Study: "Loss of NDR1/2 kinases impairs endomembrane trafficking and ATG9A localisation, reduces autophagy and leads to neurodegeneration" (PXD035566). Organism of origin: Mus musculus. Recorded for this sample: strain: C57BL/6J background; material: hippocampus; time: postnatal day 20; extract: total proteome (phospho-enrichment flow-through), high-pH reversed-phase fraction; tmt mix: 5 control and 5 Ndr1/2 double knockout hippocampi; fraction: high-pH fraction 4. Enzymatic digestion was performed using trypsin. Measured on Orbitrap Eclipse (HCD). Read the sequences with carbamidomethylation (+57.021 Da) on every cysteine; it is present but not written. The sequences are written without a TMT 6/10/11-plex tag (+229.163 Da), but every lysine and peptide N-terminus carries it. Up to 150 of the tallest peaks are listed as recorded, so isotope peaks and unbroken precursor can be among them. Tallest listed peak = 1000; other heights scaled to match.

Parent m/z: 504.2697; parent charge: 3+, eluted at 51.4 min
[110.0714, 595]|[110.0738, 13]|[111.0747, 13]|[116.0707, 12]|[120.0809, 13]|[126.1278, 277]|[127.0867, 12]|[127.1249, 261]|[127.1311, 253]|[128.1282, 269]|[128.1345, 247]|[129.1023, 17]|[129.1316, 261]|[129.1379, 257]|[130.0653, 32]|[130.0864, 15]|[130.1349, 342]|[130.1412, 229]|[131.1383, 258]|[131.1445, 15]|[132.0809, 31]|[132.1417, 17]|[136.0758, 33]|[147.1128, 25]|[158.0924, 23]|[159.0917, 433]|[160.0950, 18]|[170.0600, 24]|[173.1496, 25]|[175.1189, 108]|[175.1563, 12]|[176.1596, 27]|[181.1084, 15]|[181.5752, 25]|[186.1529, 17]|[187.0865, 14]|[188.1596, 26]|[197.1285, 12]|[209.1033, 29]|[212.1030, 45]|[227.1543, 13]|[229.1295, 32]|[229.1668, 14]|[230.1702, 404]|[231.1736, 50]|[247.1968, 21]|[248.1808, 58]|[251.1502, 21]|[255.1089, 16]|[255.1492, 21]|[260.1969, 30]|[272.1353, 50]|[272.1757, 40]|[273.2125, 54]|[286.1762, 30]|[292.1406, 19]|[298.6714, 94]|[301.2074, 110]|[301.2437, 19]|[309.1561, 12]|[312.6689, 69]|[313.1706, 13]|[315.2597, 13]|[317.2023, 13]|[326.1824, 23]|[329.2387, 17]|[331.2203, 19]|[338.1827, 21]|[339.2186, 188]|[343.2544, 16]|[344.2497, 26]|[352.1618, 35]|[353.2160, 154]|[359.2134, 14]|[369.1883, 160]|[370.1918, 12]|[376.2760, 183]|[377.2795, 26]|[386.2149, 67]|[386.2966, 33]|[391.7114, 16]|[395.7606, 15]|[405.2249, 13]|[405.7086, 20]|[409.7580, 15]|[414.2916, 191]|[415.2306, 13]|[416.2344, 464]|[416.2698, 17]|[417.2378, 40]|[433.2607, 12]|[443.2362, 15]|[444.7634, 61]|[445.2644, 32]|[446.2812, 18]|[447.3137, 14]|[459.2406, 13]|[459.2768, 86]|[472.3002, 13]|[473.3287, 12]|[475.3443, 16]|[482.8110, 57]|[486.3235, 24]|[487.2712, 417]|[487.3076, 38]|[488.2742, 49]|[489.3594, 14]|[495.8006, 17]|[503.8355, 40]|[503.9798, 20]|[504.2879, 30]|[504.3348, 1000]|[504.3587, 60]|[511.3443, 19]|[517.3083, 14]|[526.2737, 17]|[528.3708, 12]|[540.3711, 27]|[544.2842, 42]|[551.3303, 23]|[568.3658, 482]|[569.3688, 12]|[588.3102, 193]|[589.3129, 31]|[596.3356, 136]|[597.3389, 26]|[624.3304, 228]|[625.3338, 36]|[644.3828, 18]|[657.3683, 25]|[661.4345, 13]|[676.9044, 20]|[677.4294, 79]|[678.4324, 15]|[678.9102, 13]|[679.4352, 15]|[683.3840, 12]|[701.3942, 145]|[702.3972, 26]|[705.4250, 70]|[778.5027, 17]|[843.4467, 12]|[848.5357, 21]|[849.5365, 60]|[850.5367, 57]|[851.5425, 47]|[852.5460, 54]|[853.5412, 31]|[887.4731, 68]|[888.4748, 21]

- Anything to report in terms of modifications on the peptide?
  No modification to report.

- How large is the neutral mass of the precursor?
  It comes to 1509.787 Da, via (m/z − 1.00728) × 3.

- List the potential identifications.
  ADAHWITTPNR
Reliability: firm

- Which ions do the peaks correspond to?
  175.1189 (y1) | 386.2149 (y3) | 588.3102 (y5) | 701.3942 (y6) | 887.4731 (y7) | 301.2074 (b1) | 416.2344 (b2) | 487.2712 (b3) | 624.3304 (b4) | 312.6689 (b4++) | 405.7086 (b5++) | 158.0924 (y1-NH3) | 272.1353 (y2-NH3) | 369.1883 (y3-NH3) | 683.3840 (y6-H2O) | 273.2125 (a1) | 459.2768 (a3) | 596.3356 (a4) | 181.1084 (internal AH-CO) | 209.1033 (internal AH) | 212.1030 (internal PN) | 110.0714 (imm. H) | 159.0917 (imm. W) | 230.1702 (cleaved tag) | 126.1278 (reporter) | 127.1249 (reporter) | 127.1311 (reporter) | 128.1282 (reporter) | 128.1345 (reporter) | 129.1316 (reporter) | 129.1379 (reporter) | 130.1349 (reporter) | 130.1412 (reporter) | 131.1383 (reporter) | 131.1445 (reporter) | 111.0747 (imm. H 13C) | 132.1417 (reporter 13C) | 160.0950 (imm. W 13C) | 231.1736 (cleaved tag 13C) | 313.1706 (b4++ 13C) | 370.1918 (y3-NH3 13C) | 417.2378 (b2 13C) | 488.2742 (b3 13C) | 589.3129 (y5 13C) | 597.3389 (a4 13C) | 625.3338 (b4 13C) | 702.3972 (y6 13C) | 888.4748 (y7 13C)

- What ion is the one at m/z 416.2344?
  m/z 416.2344 represents b2, namely the first 2 residues (AD), charge 1+.

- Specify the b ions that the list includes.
  b1, b2, b3, b4 and b5.

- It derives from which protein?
  Gamma-aminobutyric acid receptor subunit gamma-2 (Gabrg2, P22723), residues 157 to 167.